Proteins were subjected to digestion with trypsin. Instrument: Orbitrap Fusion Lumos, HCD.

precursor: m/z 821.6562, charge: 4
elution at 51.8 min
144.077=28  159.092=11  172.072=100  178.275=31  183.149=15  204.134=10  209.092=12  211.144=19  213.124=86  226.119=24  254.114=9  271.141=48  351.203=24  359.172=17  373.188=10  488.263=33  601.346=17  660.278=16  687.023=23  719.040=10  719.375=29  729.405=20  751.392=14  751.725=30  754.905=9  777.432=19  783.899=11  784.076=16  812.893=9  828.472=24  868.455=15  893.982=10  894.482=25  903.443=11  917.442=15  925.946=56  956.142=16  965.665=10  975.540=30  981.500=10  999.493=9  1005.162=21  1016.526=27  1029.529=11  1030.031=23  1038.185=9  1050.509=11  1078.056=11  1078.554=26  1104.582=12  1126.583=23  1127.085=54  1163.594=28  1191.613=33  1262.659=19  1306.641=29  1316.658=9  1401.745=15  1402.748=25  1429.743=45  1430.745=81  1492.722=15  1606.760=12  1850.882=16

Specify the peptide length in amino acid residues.
Its length is 27 residues.

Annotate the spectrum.
y2+: 204.134
y3+: 351.203
y4+: 488.263
y5+: 601.346
y6+: 729.405
y7+: 828.472
y8+: 975.540
y9+: 1104.582
y10+: 1191.613
y11+: 1306.641
y12+: 1492.722
y13+: 1606.760
y15+: 1850.882
y15++: 925.946
y24+++: 956.142
y25+++: 1005.162
y26+++: 1038.185
b1+: 172.072
b2+: 271.141
y15-NH3++: 917.442
b2-NH3+: 254.114
a1+: 144.077
int PFN: 359.172
int PFNWD: 660.278
immonium W: 159.092

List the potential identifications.
(carb)-QVFGQTTIHQHIPFNWDSEFVQLHFGK (90%)